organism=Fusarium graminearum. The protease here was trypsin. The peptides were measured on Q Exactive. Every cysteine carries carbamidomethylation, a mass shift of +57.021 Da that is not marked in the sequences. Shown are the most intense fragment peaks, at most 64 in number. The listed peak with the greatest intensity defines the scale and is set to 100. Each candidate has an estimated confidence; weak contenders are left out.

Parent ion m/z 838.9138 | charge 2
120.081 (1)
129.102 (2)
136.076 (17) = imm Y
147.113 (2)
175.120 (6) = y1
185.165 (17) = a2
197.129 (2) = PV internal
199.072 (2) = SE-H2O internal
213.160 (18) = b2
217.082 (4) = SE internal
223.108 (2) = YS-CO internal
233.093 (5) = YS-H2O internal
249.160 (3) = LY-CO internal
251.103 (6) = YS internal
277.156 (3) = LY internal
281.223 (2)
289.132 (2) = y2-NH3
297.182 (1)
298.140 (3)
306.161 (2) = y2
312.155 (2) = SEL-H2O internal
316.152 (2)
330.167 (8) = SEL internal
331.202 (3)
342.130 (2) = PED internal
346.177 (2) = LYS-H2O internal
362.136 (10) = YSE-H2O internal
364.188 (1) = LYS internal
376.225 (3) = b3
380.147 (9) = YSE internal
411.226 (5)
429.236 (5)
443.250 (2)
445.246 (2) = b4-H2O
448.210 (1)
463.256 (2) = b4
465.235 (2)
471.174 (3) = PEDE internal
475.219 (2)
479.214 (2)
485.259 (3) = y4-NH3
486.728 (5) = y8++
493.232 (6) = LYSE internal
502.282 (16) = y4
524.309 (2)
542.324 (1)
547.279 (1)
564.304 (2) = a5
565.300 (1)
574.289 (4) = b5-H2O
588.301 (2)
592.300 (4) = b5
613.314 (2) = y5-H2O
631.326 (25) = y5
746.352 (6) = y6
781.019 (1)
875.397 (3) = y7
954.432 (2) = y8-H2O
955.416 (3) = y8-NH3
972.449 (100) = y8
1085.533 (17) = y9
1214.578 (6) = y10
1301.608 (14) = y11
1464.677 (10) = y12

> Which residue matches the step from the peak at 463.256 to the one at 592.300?
Peak-to-peak difference 129.044; matches glutamate (E), residue mass 129.043.

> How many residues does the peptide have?
Length: 14 residues.

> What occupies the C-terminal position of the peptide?
That is arginine (R).

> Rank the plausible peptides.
{"VLYSELPEDEPVMR": "confident, 99%"}

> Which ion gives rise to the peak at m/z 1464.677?
mz=1464.677; ion=y12; description=the last 12 residues (YSELPEDEPVMR), charge 1+